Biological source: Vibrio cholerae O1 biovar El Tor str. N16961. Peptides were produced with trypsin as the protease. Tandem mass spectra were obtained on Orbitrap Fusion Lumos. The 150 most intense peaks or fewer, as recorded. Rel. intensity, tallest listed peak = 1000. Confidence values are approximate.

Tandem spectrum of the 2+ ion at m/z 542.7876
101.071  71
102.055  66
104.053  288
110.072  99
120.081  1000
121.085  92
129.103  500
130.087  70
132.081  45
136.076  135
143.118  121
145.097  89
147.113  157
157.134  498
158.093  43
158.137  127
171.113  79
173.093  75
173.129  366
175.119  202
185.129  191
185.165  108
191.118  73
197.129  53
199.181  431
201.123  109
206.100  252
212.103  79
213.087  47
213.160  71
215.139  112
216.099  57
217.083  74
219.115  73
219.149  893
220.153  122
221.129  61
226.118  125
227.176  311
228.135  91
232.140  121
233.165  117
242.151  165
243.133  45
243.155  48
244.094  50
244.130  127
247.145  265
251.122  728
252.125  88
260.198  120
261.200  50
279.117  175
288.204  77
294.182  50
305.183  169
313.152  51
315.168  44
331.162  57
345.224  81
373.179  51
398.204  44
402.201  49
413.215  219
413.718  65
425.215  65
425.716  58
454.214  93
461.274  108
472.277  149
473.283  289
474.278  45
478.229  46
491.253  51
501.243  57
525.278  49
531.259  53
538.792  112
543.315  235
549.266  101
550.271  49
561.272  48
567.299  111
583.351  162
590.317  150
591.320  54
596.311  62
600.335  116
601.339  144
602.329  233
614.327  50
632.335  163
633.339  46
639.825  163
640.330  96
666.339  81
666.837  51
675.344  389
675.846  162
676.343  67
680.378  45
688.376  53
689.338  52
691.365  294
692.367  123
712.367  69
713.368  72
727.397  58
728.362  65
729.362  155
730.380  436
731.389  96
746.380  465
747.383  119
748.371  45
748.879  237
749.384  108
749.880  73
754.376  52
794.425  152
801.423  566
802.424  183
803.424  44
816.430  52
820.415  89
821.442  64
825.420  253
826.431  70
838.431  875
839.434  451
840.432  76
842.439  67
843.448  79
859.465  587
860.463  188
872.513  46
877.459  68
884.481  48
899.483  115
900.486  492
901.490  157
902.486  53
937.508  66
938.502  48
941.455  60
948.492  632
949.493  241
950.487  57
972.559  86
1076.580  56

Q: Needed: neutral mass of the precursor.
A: 1083.561 Da; that is (m/z − 1.00728) times 2.

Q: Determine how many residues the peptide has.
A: Its length is 10 residues.

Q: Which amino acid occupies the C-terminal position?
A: Lysine, written K.

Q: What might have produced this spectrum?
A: FVFTEGVSAK [firm, 99%]

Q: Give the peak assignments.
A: 147.11 y1; 305.18 y3; 461.27 y5; 590.32 y6; 691.37 y7; 838.43 y8; 937.51 y9; 247.15 b2; 129.10 y1-H2O; 130.09 y1-NH3; 201.12 y2-NH3; 820.42 y8-H2O; 219.15 a2; 226.12 int. GVS-H2O; 244.13 int. GVS; 315.17 int. GVSA; 102.06 immonium E; 120.08 immonium F; 121.09 immonium F+i; 220.15 a2+i; 591.32 y6+i; 692.37 y7+i; 839.43 y8+i; 840.43 y8+2i

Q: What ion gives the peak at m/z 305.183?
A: The identity of the m/z 305.183 peak is y3: the last 3 residues (SAK), charge 1+.